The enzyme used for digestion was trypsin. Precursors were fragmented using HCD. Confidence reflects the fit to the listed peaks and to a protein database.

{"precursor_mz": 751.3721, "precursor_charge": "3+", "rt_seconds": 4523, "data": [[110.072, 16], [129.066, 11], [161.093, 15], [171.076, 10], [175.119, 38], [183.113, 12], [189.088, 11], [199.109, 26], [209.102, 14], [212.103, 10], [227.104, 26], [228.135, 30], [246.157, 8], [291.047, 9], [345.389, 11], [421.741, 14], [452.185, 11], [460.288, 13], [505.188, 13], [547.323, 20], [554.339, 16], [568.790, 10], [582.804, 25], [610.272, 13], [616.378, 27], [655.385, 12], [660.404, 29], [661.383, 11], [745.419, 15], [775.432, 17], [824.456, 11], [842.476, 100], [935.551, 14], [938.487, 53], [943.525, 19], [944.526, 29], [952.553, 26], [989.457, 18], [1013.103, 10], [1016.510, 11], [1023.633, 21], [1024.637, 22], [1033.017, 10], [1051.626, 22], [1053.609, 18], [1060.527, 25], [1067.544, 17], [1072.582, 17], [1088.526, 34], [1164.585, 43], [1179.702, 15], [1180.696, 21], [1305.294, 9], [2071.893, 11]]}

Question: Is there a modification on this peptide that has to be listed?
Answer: Yes. Mods: deamidation on N14.

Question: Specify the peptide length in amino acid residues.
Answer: Residue count: 20.

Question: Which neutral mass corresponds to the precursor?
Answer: In daltons, 2251.094, from (m/z − 1.00728) × 3.

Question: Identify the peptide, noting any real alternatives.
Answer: TSADLDRETVPEYN(+0.98)LSITAR
Match confidence: very strong, 98%
Competing matches: none close

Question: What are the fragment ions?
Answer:
175.119 → y(1) +R
246.157 → y(2) +A
460.288 → y(4) +IT
547.323 → y(5) +S
660.404 → y(6) +L
775.432 → y(7) +N(+0.98)
938.487 → y(8) +Y
1067.544 → y(9) +E
1164.585 → y(10) +P
582.804 → y(10)++
189.088 → b(2) +TS
989.457 → b(9)
1088.526 → b(10) +V
171.076 → b(2)-H2O
161.093 → a(2)
1060.527 → a(10)